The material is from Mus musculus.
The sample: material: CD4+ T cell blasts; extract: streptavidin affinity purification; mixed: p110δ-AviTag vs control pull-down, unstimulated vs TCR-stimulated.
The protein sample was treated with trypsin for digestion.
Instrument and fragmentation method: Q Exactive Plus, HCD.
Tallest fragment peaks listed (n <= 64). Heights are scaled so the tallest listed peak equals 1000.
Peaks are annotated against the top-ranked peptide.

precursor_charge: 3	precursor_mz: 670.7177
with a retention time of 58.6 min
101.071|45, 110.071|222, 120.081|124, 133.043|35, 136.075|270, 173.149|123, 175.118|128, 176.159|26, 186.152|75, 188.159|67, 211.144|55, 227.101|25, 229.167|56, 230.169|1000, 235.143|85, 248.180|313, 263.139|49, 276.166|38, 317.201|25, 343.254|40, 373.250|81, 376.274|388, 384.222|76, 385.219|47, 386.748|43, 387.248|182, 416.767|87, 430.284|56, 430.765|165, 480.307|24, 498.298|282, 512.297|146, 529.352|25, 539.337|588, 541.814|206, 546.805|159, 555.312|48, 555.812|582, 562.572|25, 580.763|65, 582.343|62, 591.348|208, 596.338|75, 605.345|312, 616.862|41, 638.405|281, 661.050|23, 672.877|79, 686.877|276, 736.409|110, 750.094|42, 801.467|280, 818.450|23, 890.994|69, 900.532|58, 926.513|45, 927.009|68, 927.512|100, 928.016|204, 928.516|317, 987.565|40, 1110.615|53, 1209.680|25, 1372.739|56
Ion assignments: 376.27 y1 | 539.34 y2 | 638.41 y3 | 801.47 y4 | 900.53 y5 | 987.57 y6 | 387.25 b2++ | 430.77 b3++ | 512.30 b4++ | 1110.62 b5 | 555.81 b5++ | 1209.68 b6 | 605.35 b6++ | 1372.74 b7 | 686.88 b7++ | 736.41 b8++ | 546.81 b5-H2O++ | 596.34 b6-H2O++ | 235.14 internal VY-CO | 263.14 internal VY | 136.08 Y immonium | 230.17 intact tag
ID: (+229.16)-K(+229.16)E(+57.02)SYSVYVYK(+229.16) (90%)
Modifications: a TMT 6/10/11-plex tag on the N-terminus, a TMT 6/10/11-plex tag on K1, carbamidomethylation on E2 and a TMT 6/10/11-plex tag on K10; Theoretical neutral mass: 2009.1442 Da; Precursor error: -6.4 ppm; Explained intensity: 58%; Bond coverage: 8 of 9; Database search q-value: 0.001; Measured neutral mass: 2009.131 Da